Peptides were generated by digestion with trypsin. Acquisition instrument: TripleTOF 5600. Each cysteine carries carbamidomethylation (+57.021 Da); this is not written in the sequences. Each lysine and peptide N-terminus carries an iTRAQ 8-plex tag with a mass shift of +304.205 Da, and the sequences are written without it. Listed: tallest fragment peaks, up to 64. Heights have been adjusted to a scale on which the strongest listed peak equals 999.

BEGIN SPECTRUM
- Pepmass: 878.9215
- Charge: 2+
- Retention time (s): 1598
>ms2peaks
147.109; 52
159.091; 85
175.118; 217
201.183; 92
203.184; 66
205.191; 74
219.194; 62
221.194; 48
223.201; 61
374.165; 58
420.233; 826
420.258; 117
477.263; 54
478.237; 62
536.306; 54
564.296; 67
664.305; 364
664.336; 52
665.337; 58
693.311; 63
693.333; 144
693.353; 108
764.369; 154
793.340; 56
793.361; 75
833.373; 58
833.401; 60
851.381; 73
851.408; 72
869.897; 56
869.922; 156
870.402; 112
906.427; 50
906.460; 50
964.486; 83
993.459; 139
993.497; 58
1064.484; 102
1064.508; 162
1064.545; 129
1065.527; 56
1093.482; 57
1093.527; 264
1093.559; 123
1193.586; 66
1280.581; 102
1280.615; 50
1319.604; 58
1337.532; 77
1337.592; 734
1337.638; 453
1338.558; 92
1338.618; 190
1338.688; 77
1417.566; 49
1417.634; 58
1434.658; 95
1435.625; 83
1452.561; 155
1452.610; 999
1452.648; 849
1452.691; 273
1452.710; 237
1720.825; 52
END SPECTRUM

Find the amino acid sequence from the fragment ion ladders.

Precursor neutral mass is 1755.828 Da (m/z 878.9215, charge state 2+).

y ladder as read from the C-terminus, with water plus a proton (19.018) as the base:
y1 175.118: +156.100 = R
y 664.305: +489.187 = a gap of unknown composition
y 793.340: +129.035 = E
y 906.427: +113.087 = L/I
y 993.459: +87.032 = S
y 1064.508: +71.049 = A
y 1280.581: +216.073 = a gap, perhaps D + T, or E + S
y 1337.592: +57.011 = G
Last y ion to whole peptide (MH+): 419.24 = D with the terminal +304.21

For the b series, read from the N-terminus and start from a proton (1.007):
b1 420.233: +419.226 = D with the terminal +304.21
b2 477.263: +57.030 = G
b3 564.296: +87.033 = S
b4 693.333: +129.037 = E
b5 764.369: +71.036 = A
b6 851.408: +87.039 = S
b7 964.486: +113.078 = L/I
b8 1093.527: +129.041 = E

These steps get as far as DGSEASLE[489.187 Da]R, leaving the gaps open. Any L could be I.

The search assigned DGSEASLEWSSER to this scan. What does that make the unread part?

489.187: WSSE, 489.186 by calculation
The peptide's calculated mass is 1755.822 Da.

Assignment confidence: 0.99
Matched peaks:
mz,ion
159.09,Imm-W
175.12,y1
374.17,y3-NH3
420.23,b1
477.26,b2
536.31,a3
564.30,b3
664.31,y5
665.34,a4
693.33,b4
764.37,b5
793.34,y6
833.40,b6-H2O
851.41,b6
869.92,parent-H2O²⁺
870.40,parent-NH3²⁺
906.43,y7
964.49,b7
993.46,y8
1064.51,y9
1065.53,a8
1093.53,b8
1280.58,y11
1319.60,y12-H2O
1337.59,y12